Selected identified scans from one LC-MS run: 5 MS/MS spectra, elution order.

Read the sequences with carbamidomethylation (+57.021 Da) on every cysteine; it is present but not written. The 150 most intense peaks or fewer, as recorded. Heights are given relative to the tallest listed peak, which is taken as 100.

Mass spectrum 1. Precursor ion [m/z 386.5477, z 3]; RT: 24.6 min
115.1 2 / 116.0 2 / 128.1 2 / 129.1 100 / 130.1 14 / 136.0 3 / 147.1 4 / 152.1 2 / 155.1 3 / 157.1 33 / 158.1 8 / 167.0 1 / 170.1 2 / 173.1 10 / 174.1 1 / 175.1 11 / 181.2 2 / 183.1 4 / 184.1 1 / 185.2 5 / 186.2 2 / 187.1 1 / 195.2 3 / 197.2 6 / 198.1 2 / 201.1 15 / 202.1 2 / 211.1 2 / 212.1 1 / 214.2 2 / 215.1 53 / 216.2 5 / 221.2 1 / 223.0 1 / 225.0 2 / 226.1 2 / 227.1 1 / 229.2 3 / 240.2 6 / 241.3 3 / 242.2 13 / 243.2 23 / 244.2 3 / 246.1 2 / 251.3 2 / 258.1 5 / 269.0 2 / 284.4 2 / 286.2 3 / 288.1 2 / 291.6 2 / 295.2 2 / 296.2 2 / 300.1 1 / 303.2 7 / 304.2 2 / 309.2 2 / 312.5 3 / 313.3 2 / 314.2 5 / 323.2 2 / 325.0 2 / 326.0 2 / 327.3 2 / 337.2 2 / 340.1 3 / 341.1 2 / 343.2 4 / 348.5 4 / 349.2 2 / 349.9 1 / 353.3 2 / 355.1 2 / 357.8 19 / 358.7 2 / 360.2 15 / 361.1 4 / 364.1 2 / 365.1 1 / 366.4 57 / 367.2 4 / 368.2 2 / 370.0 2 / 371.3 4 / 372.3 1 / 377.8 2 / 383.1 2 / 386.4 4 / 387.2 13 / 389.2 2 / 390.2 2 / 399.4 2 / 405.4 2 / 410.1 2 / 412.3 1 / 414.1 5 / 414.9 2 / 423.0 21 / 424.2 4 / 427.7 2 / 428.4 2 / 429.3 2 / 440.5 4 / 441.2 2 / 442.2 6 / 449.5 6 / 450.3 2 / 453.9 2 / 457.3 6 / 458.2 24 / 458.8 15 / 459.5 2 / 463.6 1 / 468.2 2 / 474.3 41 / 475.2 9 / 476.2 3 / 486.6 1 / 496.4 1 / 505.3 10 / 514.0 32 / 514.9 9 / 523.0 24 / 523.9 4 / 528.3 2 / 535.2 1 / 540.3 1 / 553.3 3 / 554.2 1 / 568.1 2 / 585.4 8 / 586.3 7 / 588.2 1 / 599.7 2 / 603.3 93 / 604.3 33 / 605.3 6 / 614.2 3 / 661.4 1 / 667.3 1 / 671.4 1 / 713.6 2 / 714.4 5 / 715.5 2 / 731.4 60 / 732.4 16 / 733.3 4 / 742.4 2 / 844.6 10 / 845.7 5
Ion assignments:
y1 +R: 175.1
y7: 844.6
y7^2: 423.0
y8^2 +A: 458.2
b2 +EL: 243.2
b3 +A: 314.2
b7: 714.4
b7^2: 357.8
y1-H2O: 157.1
a2: 215.1
a3: 286.2
y7 iso1: 845.7
Proposed peptides:
1. ELAEEAARLR [strong]
Modified residues: none
Formula: C48H84N16O17
From protein: Plectin (PLEC, Q15149)
Neutral mass: 1156.621 Da

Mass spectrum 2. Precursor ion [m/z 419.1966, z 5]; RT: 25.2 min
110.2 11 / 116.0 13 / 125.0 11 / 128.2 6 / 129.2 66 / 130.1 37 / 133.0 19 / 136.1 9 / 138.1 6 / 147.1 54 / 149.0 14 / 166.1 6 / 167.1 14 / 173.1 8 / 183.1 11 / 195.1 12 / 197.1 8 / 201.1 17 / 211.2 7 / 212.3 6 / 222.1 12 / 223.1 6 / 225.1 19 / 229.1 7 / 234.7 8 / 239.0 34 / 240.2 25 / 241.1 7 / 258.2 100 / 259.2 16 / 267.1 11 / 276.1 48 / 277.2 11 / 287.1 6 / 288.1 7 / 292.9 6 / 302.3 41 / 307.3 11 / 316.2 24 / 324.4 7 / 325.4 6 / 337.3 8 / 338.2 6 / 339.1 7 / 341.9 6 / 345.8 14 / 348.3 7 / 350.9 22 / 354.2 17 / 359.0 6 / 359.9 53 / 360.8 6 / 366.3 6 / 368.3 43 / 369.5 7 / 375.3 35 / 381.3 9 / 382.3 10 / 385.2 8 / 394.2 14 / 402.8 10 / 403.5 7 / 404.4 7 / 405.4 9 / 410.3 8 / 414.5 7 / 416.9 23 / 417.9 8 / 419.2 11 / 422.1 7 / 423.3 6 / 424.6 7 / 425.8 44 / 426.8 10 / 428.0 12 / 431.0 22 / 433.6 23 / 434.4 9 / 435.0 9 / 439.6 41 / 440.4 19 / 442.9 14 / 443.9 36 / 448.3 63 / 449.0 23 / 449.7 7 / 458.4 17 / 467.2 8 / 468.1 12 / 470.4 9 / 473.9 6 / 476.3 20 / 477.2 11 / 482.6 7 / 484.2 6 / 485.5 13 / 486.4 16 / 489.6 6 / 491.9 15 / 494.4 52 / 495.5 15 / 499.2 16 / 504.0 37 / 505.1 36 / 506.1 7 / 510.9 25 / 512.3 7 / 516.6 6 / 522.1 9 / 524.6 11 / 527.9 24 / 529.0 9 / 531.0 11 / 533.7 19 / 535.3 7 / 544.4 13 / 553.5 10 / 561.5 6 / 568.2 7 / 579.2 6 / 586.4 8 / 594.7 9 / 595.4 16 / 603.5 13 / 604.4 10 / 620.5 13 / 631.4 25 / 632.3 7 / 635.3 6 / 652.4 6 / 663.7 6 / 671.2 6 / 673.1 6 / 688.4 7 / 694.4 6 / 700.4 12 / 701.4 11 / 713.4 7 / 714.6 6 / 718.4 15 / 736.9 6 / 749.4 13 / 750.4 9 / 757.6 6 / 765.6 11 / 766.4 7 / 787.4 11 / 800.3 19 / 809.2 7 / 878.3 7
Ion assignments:
y1 +K: 147.1
y2 +E: 276.1
y3 +V: 375.3
y4 +T: 476.3
y6 +GS: 620.5
y7 +E: 749.4
y8^2 +H: 443.9
y9^2 +T: 494.4
b2 +SH: 225.1
b3 +R: 381.3
b4 +S: 468.1
b5 +Y: 631.4
b6 +S: 718.4
b6^2: 359.9
b7 +C: 878.3
b7^2: 439.6
b8^2 +Q: 504.0
b9^2 +V: 553.5
b13^2: 765.6
y1-H2O: 129.2
a2: 197.1
immonium H: 110.2
immonium Y: 136.1
b5 iso1: 632.3
Proposed peptides:
1. SHRSYSCQVTHEGSTVEK [very strong]
Modified residues: only the fixed ones
Formula: C85H134N28O32S
Neutral mass: 2090.947 Da

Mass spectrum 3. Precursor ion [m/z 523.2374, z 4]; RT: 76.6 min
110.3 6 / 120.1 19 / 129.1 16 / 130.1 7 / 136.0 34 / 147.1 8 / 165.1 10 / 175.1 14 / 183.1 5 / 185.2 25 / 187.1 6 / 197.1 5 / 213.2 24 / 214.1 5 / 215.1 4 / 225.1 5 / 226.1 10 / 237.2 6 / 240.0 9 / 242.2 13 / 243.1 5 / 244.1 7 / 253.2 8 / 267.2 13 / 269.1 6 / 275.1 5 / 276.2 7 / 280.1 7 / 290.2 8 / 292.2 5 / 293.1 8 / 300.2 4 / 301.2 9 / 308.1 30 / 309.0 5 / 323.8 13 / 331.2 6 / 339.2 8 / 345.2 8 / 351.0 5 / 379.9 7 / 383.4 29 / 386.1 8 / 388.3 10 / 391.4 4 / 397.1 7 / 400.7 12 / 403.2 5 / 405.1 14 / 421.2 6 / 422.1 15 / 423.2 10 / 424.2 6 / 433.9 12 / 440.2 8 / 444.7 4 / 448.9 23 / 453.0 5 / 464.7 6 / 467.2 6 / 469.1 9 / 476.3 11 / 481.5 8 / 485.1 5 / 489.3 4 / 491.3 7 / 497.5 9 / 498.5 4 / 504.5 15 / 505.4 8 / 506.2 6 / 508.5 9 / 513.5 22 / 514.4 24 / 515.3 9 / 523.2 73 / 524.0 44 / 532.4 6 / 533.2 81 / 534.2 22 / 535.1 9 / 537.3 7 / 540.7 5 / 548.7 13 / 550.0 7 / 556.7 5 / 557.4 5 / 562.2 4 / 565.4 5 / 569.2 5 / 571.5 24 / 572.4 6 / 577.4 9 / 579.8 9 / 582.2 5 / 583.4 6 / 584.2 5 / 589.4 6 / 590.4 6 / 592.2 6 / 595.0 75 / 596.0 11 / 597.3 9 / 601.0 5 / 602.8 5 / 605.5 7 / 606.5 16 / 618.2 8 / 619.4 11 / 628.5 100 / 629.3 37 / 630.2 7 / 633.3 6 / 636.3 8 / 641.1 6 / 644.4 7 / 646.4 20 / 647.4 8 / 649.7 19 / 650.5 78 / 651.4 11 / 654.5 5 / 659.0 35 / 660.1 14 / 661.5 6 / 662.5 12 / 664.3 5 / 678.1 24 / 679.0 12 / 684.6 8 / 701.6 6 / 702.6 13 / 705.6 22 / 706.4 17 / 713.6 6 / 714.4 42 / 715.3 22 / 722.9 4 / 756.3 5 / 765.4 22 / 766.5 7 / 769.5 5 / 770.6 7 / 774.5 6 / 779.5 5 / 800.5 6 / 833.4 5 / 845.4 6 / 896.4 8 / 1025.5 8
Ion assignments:
y1 +R: 175.1
y3 +GL: 345.2
y5 +PE: 571.5
y6 +G: 628.5
y7 +H: 765.4
y7^2: 383.4
y8 +M: 896.4
y8^2: 448.9
y9 +E: 1025.5
y9^2: 513.5
y10^2 +Y: 595.0
y11^2 +Q: 659.0
b2 +M(ox)C: 308.1
b3 +P: 405.1
b5 +QL: 646.4
b6-H2O: 756.3
a1: 120.1
a2: 280.1
b4 or b8^2: 533.2
immonium Y: 136.0
y5 iso1: 572.4
y6 iso1: 629.3
b5 iso1: 647.4
y7 iso1: 766.5
Proposed peptides:
1. M(ox)CPQLQQYEMHGPEGLR [very strong]
Modified residues: oxidation on M1
Formula: C87H136N26O28S3
From protein: Alpha-2-macroglobulin (A2M, P01023)
Neutral mass: 2088.920 Da

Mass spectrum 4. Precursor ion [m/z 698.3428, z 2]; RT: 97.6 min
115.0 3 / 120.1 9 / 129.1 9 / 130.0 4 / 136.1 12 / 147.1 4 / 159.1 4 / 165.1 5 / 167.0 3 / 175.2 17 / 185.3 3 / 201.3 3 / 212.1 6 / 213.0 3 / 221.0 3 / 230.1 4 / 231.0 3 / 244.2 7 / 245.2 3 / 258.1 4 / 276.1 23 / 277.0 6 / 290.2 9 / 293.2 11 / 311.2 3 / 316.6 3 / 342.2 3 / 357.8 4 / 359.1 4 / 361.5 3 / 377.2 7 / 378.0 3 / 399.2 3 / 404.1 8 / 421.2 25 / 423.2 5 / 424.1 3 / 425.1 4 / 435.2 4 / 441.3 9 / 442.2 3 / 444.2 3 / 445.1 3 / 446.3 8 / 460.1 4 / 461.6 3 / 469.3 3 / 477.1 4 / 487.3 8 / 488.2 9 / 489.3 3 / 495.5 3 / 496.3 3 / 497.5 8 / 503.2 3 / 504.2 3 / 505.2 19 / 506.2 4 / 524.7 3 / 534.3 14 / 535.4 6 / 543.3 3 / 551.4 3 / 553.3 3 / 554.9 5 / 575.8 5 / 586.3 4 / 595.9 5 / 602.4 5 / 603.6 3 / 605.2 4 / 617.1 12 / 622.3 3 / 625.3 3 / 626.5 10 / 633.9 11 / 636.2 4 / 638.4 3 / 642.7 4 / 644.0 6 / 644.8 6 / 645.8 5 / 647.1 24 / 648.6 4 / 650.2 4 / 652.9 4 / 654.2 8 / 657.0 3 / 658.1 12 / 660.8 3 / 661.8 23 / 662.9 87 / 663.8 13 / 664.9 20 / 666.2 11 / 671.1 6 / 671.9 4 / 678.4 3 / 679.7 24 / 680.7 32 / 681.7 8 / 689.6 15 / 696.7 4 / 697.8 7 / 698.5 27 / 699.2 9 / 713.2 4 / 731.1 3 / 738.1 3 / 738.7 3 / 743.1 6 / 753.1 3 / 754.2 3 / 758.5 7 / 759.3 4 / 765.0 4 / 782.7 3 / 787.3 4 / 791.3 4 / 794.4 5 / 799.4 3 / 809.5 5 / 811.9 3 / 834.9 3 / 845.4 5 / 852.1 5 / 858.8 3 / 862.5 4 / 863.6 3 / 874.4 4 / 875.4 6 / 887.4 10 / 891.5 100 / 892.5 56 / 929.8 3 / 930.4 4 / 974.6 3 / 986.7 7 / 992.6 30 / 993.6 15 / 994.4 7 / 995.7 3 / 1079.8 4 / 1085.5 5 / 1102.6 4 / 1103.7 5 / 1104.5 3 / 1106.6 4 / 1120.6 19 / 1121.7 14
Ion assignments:
y1 +R: 175.2
y2 +D: 290.2
y3 +M: 421.2
y4 +I: 534.3
y7 +PFL: 891.5
y7^2: 446.3
y8 +T: 992.6
y9 +Q: 1120.6
y11^2 +GM(ox): 662.9
b2 +AG: 129.1
b3 +M(ox): 276.1
b4 +Q: 404.1
b5 +T: 505.2
b8 +PFL: 862.5
b10 +IM: 1106.6
y9-H2O: 1102.6
b3-H2O: 258.1
b5-H2O: 487.3
b5-NH3: 488.2
b8-NH3: 845.4
precursor-H2O^2: 689.6
immonium F: 120.1
b5-NH3 iso1: 489.3
b5 iso1: 506.2
y4 iso1: 535.4
b8 iso1: 863.6
y7 iso1: 892.5
y8 iso1: 993.6
y9 iso1: 1121.7
Proposed peptides:
1. AGM(ox)QTPFLIMDR [very strong]
Modified residues: oxidation on M3
Formula: C60H98N16O18S2
From protein: Coagulation factor V (F5, P12259)
Neutral mass: 1394.671 Da

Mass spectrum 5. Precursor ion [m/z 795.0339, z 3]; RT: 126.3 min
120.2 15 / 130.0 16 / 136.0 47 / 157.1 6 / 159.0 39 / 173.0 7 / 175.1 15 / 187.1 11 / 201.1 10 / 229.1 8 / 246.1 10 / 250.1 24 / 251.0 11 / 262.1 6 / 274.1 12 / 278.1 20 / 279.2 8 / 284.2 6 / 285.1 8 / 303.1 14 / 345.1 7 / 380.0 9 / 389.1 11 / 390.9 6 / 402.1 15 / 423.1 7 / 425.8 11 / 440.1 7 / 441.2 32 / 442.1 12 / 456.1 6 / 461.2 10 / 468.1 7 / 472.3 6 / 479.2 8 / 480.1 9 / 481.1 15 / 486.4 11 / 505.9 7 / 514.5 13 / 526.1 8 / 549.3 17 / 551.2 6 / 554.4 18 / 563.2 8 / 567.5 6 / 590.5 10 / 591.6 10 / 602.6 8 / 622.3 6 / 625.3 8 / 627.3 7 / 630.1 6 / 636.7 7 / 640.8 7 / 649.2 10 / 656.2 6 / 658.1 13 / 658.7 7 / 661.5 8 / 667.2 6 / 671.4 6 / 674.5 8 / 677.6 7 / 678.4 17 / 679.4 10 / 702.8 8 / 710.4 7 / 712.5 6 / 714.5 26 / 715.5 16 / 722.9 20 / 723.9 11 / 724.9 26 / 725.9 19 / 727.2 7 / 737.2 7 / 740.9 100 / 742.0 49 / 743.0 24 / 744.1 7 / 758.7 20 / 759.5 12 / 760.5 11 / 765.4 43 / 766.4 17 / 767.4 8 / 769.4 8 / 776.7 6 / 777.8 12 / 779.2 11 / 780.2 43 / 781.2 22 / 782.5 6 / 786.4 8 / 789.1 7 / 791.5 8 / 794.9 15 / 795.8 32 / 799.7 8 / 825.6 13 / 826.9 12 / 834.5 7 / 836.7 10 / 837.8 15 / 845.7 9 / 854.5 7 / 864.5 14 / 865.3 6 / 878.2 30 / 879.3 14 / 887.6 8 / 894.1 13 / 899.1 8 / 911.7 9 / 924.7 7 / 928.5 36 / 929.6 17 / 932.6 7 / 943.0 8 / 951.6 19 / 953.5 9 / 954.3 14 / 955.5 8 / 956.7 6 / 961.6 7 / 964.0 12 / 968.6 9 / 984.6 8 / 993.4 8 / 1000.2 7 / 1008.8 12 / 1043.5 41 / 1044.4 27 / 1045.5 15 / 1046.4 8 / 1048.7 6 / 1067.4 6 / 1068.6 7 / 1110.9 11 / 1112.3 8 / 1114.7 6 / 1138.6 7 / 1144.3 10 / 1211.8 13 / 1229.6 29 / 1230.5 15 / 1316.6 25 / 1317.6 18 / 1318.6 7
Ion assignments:
y1 +R: 175.1
y2 +Q: 303.1
y4 +FV: 549.3
y5 +E: 678.4
y6 +S: 765.4
y7 +Y: 928.5
y8 +D: 1043.5
y9 +W: 1229.6
y10 +S: 1316.6
y10^2: 658.7
y12^2 +EI: 780.2
b2 +NY: 278.1
b3 +Y: 441.2
b5 +IA: 625.3
b8 +AEE: 954.3
a2: 250.1
immonium F: 120.2
immonium Y: 136.0
immonium W: 159.0
b3 iso1: 442.1
y6 iso1: 766.4
y7 iso1: 929.6
b8 iso1: 955.5
y8 iso1: 1044.4
y9 iso1: 1230.5
y10 iso1: 1317.6
Proposed peptides:
1. NYYIAAEEISWDYSEFVQR [very strong]
Modified residues: none
Formula: C110H151N25O35
From protein: Coagulation factor V (F5, P12259)
Neutral mass: 2382.080 Da

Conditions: Organism(s): Homo sapiens. Recorded for this sample: material: neuron-derived exosomes from blood plasma; clinical group: Parkinson disease; extract: L1CAM immunocapture, S-trap tryptic digest. Protein digestion was performed with trypsin. Instrument = Orbitrap Fusion; fragmentation = HCD. Low-resolution MS/MS; allow 0.5 m/z on fragment masses.